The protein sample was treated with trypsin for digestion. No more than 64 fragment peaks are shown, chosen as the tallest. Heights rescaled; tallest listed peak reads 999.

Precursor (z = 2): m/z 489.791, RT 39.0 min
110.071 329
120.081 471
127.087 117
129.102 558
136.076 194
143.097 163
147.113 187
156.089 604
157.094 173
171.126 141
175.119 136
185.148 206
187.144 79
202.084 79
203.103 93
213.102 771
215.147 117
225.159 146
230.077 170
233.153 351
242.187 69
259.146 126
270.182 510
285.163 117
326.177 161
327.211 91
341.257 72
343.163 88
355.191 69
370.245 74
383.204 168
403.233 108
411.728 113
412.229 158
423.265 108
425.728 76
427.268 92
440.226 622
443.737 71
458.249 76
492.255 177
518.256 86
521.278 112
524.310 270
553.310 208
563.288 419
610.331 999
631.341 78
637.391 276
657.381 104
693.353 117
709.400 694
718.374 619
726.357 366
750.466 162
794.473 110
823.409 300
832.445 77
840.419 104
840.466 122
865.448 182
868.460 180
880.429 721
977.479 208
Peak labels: y4 at 383.204 | y5 +G at 440.226 | y6 +I at 553.310 | y7 +G at 610.331 | y8 +V at 709.400 | b3 +VGI at 270.182 | a2 at 129.102 | a3 at 242.187 | immonium H at 110.071
Proposed peptide: VGIVGIGGIGH
Probability: 99%
Mods: none; Theoretical neutral mass: 977.5658 Da; Share of listed intensity explained: 28%; Cleavages seen: 5 of 10; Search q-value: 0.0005; Peptide ends: one end was not made by the enzyme